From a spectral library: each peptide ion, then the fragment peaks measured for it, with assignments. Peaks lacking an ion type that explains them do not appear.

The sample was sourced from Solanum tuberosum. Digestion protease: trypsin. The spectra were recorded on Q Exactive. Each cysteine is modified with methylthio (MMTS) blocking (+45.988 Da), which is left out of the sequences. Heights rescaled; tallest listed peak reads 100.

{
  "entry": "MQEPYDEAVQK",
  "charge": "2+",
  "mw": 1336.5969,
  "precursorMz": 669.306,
  "mz": [104.05,136.07,147.11,232.11,243.08,260.11,275.17,316.12,374.24,376.15,389.15,445.28,475.24,574.32,576.23,675.30,689.35,852.41,949.46,1060.49,1078.51],
  "intensity": [100.0,25.8,27.5,6.3,31.3,75.3,14.9,10.6,13.0,21.3,20.6,13.4,8.6,13.3,24.8,12.1,12.0,9.3,53.5,9.1,13.0],
  "annotation": ["imm. M","imm. Y","y1","a2","b2-17","b2","y2","internal DEA","y3","internal PYD","b3","y4","y8(2+)","y5","internal PYDEA","internal PYDEAV","y6","y7","y8","y9-18","y9"]
}
Estimated confidence: near certain, 99%